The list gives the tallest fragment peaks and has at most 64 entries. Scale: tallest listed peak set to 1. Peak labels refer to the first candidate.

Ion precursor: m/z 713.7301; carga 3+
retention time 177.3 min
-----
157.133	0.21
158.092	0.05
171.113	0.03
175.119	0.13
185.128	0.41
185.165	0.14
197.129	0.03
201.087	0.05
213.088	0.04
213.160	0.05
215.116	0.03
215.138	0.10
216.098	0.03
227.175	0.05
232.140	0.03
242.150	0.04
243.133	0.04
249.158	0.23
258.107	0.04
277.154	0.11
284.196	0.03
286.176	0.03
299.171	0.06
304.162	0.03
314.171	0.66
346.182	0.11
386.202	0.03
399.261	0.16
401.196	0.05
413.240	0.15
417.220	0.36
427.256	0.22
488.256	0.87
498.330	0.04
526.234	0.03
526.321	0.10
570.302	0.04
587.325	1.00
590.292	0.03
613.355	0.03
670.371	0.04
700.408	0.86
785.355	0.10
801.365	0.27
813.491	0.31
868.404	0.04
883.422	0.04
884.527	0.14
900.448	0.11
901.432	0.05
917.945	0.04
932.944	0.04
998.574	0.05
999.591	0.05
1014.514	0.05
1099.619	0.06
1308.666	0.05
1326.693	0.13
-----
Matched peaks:
175.119	y1
232.140	y2
346.182	y3
417.220	y4
488.256	y5
587.325	y6
700.408	y7
813.491	y8
884.527	y9
998.574	y10
1099.619	y11
185.128	b2
314.171	b3
427.256	b4
526.321	b5
613.355	b6
670.371	b7
1326.693	b13
158.092	y1-NH3
215.116	y2-NH3
570.302	y6-NH3
1308.666	b13-H2O
157.133	a2
286.176	a3
399.261	a4
498.330	a5
171.113	int. GL
185.165	int. IV-CO
201.087	int. AE
213.160	int. IV
215.138	int. EI-CO
216.098	int. TN
227.175	int. LL
242.150	int. LQ
243.133	int. EI
258.107	int. QE
284.196	int. LVA
299.171	int. GLQ
386.202	int. SGLQ
413.240	int. AEIV
First choice: LAEIVSGLQETNALLVAANGR
Posterior probability: 0.99
Runners-up: n/a
Monoisotopic mass: 2138.1695 Da
Precursor error: -0.5 ppm
Cleavages seen: 17 of 20
From protein: Glycine zipper domain-containing protein (PA0070, Q9I762)
Location: 179-199

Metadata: Species of origin: Pseudomonas aeruginosa PAO1. Proteomic study of how zinc availability affects Pseudomonas aeruginosa, comparing cultures grown in M9 minimal medium with or without 14.2 µM added Zn2+. Strain MPAO1 and a cntM knockout unable to make the zinc-complexing metabolite pseudopaline were used, with biological triplicates analysed by both DDA and DIA. Experimental condition: material: cells; medium: M9 minimal medium; time: 16 h (mid-log phase). Proteins were cut into peptides with trypsin. The instrument used was Q Exactive.